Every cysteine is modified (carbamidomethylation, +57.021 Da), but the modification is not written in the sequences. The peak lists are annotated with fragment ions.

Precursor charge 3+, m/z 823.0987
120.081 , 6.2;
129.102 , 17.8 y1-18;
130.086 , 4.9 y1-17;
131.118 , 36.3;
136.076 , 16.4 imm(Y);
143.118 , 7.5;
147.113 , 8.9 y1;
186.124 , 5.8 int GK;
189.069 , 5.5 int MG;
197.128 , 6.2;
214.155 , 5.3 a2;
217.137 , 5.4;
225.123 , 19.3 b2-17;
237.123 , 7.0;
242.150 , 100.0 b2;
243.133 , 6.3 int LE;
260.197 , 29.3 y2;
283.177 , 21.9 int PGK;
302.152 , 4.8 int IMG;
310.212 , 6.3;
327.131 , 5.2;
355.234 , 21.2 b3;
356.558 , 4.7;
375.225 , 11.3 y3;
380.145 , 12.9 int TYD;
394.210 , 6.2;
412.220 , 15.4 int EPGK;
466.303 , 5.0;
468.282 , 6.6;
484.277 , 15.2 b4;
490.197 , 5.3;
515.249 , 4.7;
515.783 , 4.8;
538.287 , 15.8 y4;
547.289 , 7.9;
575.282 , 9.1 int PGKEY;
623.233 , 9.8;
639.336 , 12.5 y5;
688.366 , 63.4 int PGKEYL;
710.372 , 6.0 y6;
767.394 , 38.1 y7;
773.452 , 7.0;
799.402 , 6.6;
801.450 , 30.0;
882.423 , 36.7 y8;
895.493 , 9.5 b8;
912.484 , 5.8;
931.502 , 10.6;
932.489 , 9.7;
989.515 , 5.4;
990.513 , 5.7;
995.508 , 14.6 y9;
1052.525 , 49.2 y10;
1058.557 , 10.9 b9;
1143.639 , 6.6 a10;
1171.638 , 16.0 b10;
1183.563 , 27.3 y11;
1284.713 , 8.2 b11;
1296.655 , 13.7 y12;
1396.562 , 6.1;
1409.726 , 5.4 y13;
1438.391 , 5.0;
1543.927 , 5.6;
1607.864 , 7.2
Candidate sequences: {"LQLEPGKEYLIMGLDGATYDLK": "almost certain, 99%"}
Backbone bonds with an ion: 17 of 21 | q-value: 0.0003 | Precursor neutral mass: 2466.274 Da

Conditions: Digestion of the proteins employed trypsin. Instrument of acquisition: Q Exactive.